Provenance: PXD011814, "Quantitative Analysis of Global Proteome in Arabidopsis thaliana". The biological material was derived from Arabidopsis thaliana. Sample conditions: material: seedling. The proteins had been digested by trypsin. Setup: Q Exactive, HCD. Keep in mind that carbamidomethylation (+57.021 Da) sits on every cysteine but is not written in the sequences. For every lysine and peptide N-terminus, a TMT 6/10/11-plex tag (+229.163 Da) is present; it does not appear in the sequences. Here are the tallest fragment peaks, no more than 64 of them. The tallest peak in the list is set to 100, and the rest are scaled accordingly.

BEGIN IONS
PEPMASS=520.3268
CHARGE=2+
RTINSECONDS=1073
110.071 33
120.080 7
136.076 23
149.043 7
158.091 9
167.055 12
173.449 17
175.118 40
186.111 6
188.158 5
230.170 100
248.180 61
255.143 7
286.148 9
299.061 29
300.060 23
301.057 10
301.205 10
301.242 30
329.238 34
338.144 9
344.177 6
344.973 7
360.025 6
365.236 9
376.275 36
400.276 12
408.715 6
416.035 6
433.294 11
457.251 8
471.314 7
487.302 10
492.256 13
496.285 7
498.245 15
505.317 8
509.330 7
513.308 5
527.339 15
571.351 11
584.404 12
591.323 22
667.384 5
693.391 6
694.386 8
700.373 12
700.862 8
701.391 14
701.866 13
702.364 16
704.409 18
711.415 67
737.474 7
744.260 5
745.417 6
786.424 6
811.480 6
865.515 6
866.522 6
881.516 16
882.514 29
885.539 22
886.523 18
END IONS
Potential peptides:
1. VPTPIQR [more likely than not]
Explained peaks: 158.091 (y1-17), 175.118 (y1), 230.170 (tag ion), 286.148 (y2-17), 301.242 (a1), 329.238 (b1), 496.285 (y4-17), 509.330 (b3-18), 513.308 (y4), 527.339 (b3), 694.386 (y6-17), 711.415 (y6), 737.474 (b5)